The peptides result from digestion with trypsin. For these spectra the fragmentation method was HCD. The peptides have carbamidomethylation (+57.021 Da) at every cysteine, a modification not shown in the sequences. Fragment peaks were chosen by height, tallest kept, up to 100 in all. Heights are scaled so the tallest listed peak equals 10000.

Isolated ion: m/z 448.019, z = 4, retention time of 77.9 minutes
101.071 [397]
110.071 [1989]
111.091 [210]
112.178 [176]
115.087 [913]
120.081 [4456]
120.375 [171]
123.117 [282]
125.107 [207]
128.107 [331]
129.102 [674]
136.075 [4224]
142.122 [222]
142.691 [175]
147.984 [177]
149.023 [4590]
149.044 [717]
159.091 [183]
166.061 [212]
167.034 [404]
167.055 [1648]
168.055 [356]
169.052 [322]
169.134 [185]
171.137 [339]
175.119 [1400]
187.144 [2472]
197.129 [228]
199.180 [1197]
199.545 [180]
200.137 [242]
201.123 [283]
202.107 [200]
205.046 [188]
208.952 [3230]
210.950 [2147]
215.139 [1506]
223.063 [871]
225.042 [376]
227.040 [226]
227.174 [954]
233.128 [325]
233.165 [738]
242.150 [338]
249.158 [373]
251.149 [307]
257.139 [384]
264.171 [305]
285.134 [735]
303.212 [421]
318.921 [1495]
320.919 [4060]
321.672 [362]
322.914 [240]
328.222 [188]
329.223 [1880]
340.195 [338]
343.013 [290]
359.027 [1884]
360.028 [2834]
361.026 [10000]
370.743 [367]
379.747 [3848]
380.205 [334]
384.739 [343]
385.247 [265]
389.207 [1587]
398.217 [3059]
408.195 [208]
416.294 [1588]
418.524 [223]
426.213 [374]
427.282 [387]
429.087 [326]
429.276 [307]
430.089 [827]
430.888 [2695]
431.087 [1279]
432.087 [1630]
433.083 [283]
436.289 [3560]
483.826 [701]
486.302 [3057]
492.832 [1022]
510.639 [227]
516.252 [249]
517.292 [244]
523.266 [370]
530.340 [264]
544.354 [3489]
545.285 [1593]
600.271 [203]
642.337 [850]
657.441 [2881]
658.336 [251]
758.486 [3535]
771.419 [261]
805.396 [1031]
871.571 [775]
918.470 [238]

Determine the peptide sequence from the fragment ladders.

Given a precursor m/z of 448.019 and a charge of 4+, the neutral mass equals 1788.047 Da.

y series from the C-terminal end, starting value H2O + H+ (19.018):
y1 175.119: +156.101 = R
y2 303.212: +128.093 = K
y3 416.294: +113.082 = L/I
y4 544.354: +128.060 = Q
y5 657.441: +113.087 = L/I
y6 758.486: +101.045 = T
y7 871.571: +113.085 = L/I
MH+ exceeds the last y ion by 917.48, corresponding to an unassigned stretch

b series from the N-terminal end, starting value H+ (1.007):
b? 398.217: +397.210 = an unassigned stretch
b? 545.285: +147.068 = F
b? 642.337: +97.052 = P
b? 805.396: +163.059 = Y

Across the two ladders, b 805.396 to the complement of y 871.571: 113.09 = L/I

That gives [397.210 Da]FPYLLTLQLKR; these steps do not settle the rest. Each L may be isoleucine.

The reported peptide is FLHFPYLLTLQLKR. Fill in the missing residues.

397.210 Da is FLH, whose residues add up to 397.211.
The whole peptide comes to 1788.045 Da, against 1788.047 measured.

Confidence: confident
Ions assigned:
- immonium Q, 101.071
- immonium H, 110.071
- immonium F, 120.081
- immonium Y, 136.075
- y(1), 175.119
- internal LT-CO, 187.144
- internal LT-H2O, 197.129
- internal LL-CO, 199.180
- y(3)-NH3++, 200.137
- internal LT, 215.139
- internal LL, 227.174
- a(2), 233.165
- internal LQ, 242.150
- internal LH, 251.149
- internal HF-CO, 257.139
- y(4)-NH3++, 264.171
- internal HF, 285.134
- y(2), 303.212
- b(5)++, 321.672
- internal LLT, 328.222
- y(5)++, 329.223
- y(6)-H2O++, 370.743
- y(6)++, 379.747
- b(3)-H2O, 380.205
- b(3), 398.217
- y(3), 416.294
- y(7)-H2O++, 427.282
- y(7)++, 436.289
- y(8)-H2O++, 483.826
- y(8)++, 492.832
- a(4), 517.292
- y(4), 544.354
- b(4), 545.285
- b(5), 642.337
- y(5), 657.441
- y(6), 758.486
- b(6), 805.396
- y(7), 871.571